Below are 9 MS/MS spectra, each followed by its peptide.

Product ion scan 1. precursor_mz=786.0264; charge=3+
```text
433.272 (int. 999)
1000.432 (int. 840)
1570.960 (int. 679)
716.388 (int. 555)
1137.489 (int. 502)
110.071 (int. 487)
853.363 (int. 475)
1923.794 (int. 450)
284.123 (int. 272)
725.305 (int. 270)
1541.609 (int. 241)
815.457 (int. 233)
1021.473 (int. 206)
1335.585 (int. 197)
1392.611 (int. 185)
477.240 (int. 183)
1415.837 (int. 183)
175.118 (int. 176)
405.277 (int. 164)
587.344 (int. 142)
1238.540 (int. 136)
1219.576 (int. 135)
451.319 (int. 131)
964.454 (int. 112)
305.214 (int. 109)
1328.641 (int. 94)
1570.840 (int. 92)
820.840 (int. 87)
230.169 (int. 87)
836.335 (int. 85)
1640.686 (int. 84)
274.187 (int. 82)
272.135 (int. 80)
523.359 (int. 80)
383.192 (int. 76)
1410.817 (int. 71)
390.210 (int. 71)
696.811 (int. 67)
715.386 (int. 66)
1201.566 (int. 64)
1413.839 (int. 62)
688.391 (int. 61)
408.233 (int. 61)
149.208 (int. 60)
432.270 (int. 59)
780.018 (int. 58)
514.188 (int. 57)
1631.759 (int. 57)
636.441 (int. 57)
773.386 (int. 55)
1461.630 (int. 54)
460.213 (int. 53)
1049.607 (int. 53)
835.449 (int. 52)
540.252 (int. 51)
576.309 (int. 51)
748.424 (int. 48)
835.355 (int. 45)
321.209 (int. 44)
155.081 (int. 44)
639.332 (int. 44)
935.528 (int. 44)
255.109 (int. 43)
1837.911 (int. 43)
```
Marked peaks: [(433.272, "b_1"), (1000.432, "y_8"), (716.388, "b_4"), (1137.489, "y_9"), (110.071, "immonium H"), (853.363, "y_7"), (1923.794, "y_17"), (284.123, "internal PGE"), (725.305, "y_6"), (1541.609, "y_13"), (815.457, "b_5"), (1021.473, "b_7"), (1335.585, "y_11"), (1392.611, "y_12"), (477.240, "y_4"), (175.118, "y_1"), (405.277, "a_1"), (587.344, "b_3"), (1238.540, "y_10"), (1219.576, "b_9"), (964.454, "b_6"), (305.214, "intact tag"), (820.840, "y_14++"), (836.335, "y_7-NH3"), (1640.686, "y_14"), (272.135, "y_2-NH3"), (383.192, "internal PGEV"), (390.210, "y_3"), (696.811, "y_12++"), (1201.566, "b_9-H2O"), (688.391, "a_4"), (780.018, "precursor-H2O+++"), (1631.759, "b_12"), (460.213, "y_4-NH3"), (576.309, "y_5"), (835.355, "y_7-H2O"), (155.081, "internal PG")]
Ranked matches:
* [+304.2071]-QPGEVC[+45.9877]GPTHFQC[+45.9877]VSTNR (confidence 0.90)
Protein: Basement membrane-specific heparan sulfate proteoglycan core protein (Hspg2, Q05793)
Species: Mus musculus

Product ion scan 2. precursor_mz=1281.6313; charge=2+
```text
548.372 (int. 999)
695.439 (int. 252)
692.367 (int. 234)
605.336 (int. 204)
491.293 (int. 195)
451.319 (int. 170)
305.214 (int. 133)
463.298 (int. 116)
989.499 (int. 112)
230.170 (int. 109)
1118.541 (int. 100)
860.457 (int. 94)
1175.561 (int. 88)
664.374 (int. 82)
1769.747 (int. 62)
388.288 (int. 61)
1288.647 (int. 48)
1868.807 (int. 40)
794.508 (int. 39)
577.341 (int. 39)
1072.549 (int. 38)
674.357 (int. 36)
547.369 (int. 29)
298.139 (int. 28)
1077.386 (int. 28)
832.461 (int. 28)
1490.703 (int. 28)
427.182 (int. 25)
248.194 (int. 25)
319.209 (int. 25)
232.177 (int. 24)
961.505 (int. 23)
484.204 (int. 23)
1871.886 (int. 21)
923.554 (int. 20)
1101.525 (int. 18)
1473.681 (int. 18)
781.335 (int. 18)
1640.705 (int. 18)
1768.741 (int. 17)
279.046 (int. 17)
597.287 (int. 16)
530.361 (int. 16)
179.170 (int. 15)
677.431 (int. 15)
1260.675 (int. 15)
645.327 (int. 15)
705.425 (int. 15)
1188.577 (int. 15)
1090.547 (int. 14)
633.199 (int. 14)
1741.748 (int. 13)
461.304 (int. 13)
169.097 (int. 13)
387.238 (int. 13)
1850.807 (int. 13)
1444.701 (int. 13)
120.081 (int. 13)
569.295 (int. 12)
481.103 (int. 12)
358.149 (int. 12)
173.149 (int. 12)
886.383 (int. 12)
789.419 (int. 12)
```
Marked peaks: [(548.372, "y_2"), (695.439, "y_3"), (692.367, "b_3"), (605.336, "b_2"), (491.293, "b_1"), (451.319, "y_1"), (305.214, "intact tag"), (463.298, "a_1"), (989.499, "b_6"), (1118.541, "b_7"), (860.457, "b_5"), (1175.561, "b_8"), (664.374, "a_3"), (1288.647, "b_9"), (794.508, "y_4"), (577.341, "a_2"), (1072.549, "y_6"), (674.357, "b_3-H2O"), (298.139, "internal PAE"), (832.461, "a_5"), (1490.703, "b_11"), (427.182, "internal PAEE"), (961.505, "a_6"), (484.204, "internal PAEEG"), (923.554, "y_5"), (1101.525, "b_7-NH3"), (1473.681, "b_11-NH3"), (1768.741, "b_13"), (279.046, "internal C[+45.9877]E"), (597.287, "internal PAEEGL"), (530.361, "y_2-H2O"), (677.431, "y_3-H2O"), (1090.547, "a_7"), (169.097, "internal PA"), (1444.701, "y_10"), (120.081, "immonium F"), (481.103, "internal SDC[+45.9877]E"), (789.419, "b_4")]
Ranked matches:
* [+304.2071]-WNSPAEEGLSDC[+45.9877]EVFPK[+304.2071] (confidence 0.90)
Protein: Heat shock 70 kDa protein 4 (Hspa4, Q61316)
Species: Mus musculus

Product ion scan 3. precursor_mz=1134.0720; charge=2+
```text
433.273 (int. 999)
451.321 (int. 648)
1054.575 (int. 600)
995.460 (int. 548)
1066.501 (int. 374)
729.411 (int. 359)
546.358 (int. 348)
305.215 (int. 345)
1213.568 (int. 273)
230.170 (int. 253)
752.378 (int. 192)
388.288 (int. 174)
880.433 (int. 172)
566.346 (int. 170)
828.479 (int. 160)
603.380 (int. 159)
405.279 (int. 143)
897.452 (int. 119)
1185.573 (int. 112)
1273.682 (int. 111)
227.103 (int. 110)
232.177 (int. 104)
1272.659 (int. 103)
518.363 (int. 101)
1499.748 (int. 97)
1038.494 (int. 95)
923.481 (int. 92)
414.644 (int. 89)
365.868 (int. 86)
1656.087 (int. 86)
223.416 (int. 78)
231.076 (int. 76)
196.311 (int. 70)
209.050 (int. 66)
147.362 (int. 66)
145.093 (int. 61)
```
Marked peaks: [(433.273, "b_1"), (451.321, "y_1"), (1054.575, "y_6"), (995.460, "b_6"), (1066.501, "b_7"), (729.411, "y_3"), (546.358, "b_2"), (305.215, "intact tag"), (1213.568, "b_8"), (752.378, "b_4"), (880.433, "b_5"), (566.346, "y_2"), (828.479, "y_4"), (603.380, "b_3"), (405.279, "a_1"), (1185.573, "a_8"), (227.103, "internal PE"), (518.363, "a_2")]
Ranked matches:
* [+304.2071]-QLGC[+45.9877]QDAFPEVYDK[+304.2071] (confidence 0.90)
Protein: Delta(24)-sterol reductase (Dhcr24, Q8VCH6)
Species: Mus musculus

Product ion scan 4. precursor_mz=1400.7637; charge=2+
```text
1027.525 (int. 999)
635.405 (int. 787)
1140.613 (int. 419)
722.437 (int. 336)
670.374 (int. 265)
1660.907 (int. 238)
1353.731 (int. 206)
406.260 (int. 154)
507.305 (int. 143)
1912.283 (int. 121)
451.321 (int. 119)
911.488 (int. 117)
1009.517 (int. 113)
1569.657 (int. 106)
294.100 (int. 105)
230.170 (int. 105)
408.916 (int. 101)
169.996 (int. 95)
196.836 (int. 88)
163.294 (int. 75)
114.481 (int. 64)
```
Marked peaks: [(1027.525, "b_6"), (635.405, "y_3"), (1140.613, "b_7"), (722.437, "y_4"), (670.374, "b_3"), (1660.907, "y_12"), (1353.731, "y_9"), (406.260, "b_1"), (507.305, "b_2"), (451.321, "y_1")]
Ranked matches:
* [TMTpro]-TTYLEDLPPLPEYELSPSK[TMTpro] (confidence 0.99)
Protein: G-rich sequence factor 1 (Grsf1, Q8C5Q4)
Species: Mus musculus

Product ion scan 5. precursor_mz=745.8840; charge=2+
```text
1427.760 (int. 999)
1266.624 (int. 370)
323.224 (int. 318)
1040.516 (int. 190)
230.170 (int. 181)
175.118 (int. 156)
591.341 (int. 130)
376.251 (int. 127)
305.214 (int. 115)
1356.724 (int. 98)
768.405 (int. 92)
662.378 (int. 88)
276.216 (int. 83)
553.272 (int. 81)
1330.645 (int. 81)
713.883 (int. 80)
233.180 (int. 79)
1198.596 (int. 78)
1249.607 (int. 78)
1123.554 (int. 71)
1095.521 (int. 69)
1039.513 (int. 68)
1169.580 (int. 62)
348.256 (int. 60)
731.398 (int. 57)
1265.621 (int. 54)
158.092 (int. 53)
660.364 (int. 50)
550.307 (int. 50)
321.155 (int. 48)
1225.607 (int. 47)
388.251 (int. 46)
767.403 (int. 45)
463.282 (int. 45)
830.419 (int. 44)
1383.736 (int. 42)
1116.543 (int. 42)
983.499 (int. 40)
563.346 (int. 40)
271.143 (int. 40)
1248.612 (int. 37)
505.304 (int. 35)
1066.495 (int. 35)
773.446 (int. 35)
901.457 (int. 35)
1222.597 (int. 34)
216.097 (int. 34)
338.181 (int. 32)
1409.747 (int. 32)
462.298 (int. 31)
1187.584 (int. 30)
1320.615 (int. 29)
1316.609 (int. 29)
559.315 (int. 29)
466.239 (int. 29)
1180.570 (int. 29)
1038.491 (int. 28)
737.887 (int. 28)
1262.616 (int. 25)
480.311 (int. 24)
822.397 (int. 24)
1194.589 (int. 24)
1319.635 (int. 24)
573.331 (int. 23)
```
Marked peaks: [(175.118, "y_1"), (305.214, "intact tag"), (553.272, "y_4"), (713.883, "precursor-CH4SO++"), (1039.513, "y_9"), (158.092, "y_1-NH3"), (660.364, "b_4-CH4SO"), (321.155, "y_2-NH3"), (767.403, "y_6"), (773.446, "b_5-CH4SO"), (338.181, "y_2"), (559.315, "b_3-CH4SO"), (466.239, "y_3")]
Ranked matches:
* [TMTpro]-M[Oxidation]GNTLTSQYR (confidence 0.90)
Protein: Embigin (Emb, P21995)
Species: Mus musculus

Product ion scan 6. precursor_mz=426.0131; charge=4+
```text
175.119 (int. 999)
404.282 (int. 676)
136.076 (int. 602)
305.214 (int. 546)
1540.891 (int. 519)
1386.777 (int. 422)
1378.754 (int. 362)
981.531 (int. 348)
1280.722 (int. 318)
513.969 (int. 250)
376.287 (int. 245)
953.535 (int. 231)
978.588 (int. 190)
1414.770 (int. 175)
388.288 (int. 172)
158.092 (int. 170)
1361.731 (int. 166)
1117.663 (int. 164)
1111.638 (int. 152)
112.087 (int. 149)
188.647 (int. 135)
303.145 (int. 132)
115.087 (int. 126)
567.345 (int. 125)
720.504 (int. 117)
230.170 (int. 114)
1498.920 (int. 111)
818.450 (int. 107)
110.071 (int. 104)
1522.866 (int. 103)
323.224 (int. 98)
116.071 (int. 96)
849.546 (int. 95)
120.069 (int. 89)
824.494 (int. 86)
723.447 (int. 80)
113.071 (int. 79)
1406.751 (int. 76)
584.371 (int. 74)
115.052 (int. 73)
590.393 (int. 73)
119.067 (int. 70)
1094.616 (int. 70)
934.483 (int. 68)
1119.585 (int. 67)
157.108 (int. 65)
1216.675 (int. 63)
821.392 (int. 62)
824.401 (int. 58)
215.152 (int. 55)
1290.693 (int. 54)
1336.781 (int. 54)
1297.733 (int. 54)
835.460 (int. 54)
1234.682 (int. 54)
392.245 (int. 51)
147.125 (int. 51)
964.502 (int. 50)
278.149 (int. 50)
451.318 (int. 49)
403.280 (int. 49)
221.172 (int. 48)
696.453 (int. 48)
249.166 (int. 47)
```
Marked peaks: [(175.119, "y_1"), (404.282, "b_1"), (136.076, "immonium Y"), (305.214, "intact tag"), (981.531, "b_5"), (1280.722, "y_7-NH3"), (376.287, "a_1"), (953.535, "a_5"), (978.588, "y_5"), (158.092, "y_1-NH3"), (1117.663, "y_6-NH3"), (112.087, "immonium R-NH3"), (567.345, "b_2"), (720.504, "y_3"), (849.546, "y_4"), (723.447, "b_3"), (590.393, "y_2-NH3"), (1094.616, "b_6"), (157.108, "y_1-H2O"), (835.460, "b_4-NH3"), (964.502, "b_5-NH3")]
Ranked matches:
* [TMTpro]-VYREELK[TMTpro]R (confidence 0.99)
Protein: Annexin A1 (Anxa1, P10107)
Species: Mus musculus

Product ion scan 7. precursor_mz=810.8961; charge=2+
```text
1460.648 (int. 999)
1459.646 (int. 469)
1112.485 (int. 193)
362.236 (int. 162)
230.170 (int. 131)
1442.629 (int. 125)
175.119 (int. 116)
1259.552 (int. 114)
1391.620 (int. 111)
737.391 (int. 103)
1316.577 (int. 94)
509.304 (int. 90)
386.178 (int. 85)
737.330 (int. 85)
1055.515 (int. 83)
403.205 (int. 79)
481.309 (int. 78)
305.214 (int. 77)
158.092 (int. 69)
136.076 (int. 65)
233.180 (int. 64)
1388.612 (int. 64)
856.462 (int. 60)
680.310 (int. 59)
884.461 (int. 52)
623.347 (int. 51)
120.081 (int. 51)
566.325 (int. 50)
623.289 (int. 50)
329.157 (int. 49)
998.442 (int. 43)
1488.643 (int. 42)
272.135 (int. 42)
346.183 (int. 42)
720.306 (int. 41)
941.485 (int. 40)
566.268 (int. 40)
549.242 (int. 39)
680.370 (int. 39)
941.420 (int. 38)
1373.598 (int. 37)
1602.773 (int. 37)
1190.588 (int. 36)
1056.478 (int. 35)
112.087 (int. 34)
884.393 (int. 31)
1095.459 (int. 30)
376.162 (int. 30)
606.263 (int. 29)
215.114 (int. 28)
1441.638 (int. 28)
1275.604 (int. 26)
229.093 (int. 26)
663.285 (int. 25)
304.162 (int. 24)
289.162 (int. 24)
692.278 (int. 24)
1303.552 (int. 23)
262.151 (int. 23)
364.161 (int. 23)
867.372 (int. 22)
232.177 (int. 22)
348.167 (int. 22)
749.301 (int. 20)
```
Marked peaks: [(1112.485, "y_14"), (362.236, "b_1"), (175.119, "y_1"), (1259.552, "y_15"), (737.391, "b_6"), (509.304, "b_2"), (386.178, "y_5-NH3"), (737.330, "y_9"), (1055.515, "b_10"), (403.205, "y_5"), (481.309, "a_2"), (305.214, "intact tag"), (158.092, "y_1-NH3"), (136.076, "immonium Y"), (856.462, "a_7"), (680.310, "y_8"), (884.461, "b_7"), (623.347, "b_4"), (120.081, "immonium F"), (566.325, "b_3"), (623.289, "y_7"), (329.157, "y_4-NH3"), (998.442, "y_12"), (272.135, "y_3-NH3"), (346.183, "y_4"), (720.306, "y_9-NH3"), (941.485, "b_8"), (566.268, "y_6"), (549.242, "y_6-NH3"), (680.370, "b_5"), (941.420, "y_11"), (112.087, "immonium R-NH3"), (884.393, "y_10"), (1095.459, "y_14-NH3"), (606.263, "y_7-NH3"), (215.114, "y_2-NH3"), (1275.604, "b_12"), (229.093, "internal GGGG"), (663.285, "y_8-NH3"), (289.162, "y_3"), (867.372, "y_10-NH3")]
Ranked matches:
* [TMTpro]-GFGGGGFGGGYGGGGR (confidence 0.99)
Protein: Keratin, type II cytoskeletal 1b (Krt77, Q6IFZ6)
Species: Mus musculus

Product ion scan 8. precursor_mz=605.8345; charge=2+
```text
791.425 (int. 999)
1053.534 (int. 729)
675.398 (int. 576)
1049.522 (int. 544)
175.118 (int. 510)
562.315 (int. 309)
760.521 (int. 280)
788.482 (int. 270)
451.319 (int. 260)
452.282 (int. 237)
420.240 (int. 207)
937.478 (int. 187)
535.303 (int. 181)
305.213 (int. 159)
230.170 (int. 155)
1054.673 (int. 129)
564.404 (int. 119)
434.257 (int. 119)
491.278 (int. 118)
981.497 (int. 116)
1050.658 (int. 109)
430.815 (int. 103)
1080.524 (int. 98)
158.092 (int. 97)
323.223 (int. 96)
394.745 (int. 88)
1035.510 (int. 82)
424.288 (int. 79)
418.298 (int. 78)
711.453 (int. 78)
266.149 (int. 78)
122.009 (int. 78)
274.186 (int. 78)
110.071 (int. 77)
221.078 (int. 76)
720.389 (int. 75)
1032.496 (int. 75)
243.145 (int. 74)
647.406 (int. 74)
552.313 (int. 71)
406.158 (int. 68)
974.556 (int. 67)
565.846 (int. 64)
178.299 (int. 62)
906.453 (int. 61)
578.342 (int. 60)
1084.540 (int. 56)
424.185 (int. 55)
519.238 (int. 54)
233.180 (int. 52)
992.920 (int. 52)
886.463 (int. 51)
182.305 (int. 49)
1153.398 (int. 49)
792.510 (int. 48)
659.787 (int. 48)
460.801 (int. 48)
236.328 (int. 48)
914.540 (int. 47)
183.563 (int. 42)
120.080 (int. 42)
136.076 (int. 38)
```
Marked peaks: [(791.425, "y_7"), (675.398, "b_4"), (175.118, "y_1"), (562.315, "b_3"), (788.482, "b_5"), (420.240, "b_1"), (937.478, "b_6"), (305.213, "intact tag"), (491.278, "b_2"), (158.092, "y_1-NH3"), (274.186, "y_2"), (720.389, "y_6"), (647.406, "a_4"), (406.158, "y_3-NH3"), (519.238, "y_4-NH3")]
Ranked matches:
* [+304.2071]-DAALLC[+45.9877]VR (confidence 0.90)
Protein: Outer mitochondrial transmembrane helix translocase (Atad1, Q9D5T0)
Species: Mus musculus

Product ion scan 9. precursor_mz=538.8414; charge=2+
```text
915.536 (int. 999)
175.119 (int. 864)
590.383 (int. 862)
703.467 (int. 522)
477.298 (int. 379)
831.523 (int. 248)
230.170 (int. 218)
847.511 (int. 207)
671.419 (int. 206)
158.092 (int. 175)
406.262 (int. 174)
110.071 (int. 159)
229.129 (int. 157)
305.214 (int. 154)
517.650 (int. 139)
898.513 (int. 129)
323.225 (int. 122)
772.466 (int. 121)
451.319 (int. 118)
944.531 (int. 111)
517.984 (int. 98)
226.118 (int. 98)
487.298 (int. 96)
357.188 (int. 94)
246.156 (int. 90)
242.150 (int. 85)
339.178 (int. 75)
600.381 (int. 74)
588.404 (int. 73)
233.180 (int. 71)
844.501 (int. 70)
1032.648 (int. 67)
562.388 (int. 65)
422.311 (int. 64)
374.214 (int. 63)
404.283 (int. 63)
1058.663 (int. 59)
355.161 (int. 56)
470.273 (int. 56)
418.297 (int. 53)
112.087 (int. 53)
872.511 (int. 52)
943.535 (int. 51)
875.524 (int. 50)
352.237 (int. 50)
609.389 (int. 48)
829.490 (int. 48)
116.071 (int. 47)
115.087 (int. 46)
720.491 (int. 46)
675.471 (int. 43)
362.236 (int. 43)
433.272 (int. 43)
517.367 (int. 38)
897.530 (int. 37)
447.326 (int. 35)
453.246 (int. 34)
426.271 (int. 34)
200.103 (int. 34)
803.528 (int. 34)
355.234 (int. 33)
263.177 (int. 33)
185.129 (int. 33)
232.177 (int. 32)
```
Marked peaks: [(175.119, "y_1"), (590.383, "b_3"), (703.467, "b_4"), (477.298, "b_2"), (831.523, "b_5"), (671.419, "y_6"), (158.092, "y_1-NH3"), (406.262, "b_1"), (229.129, "y_2-NH3"), (305.214, "intact tag"), (487.298, "y_4"), (357.188, "y_3-NH3"), (246.156, "y_2"), (242.150, "internal LQ"), (600.381, "y_5"), (562.388, "a_3"), (374.214, "y_3"), (470.273, "y_4-NH3"), (112.087, "immonium R-NH3"), (675.471, "a_4"), (426.271, "internal ALLQ"), (200.103, "internal QA"), (803.528, "a_5"), (355.234, "internal LLQ"), (185.129, "internal AL")]
Ranked matches:
* [TMTpro]-TALLQAR (confidence 0.90)

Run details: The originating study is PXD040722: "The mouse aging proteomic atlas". The sample analysed here came from Mus musculus. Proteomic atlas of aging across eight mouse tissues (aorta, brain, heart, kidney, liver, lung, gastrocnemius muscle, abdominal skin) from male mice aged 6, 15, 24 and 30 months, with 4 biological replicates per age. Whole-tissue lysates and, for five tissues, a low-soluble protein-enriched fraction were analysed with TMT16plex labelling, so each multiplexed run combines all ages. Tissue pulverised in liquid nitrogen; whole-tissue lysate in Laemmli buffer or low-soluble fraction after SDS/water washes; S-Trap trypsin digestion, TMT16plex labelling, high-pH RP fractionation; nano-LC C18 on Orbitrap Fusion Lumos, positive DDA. The peptides result from digestion with trypsin. The measurements were made on Orbitrap Fusion Lumos.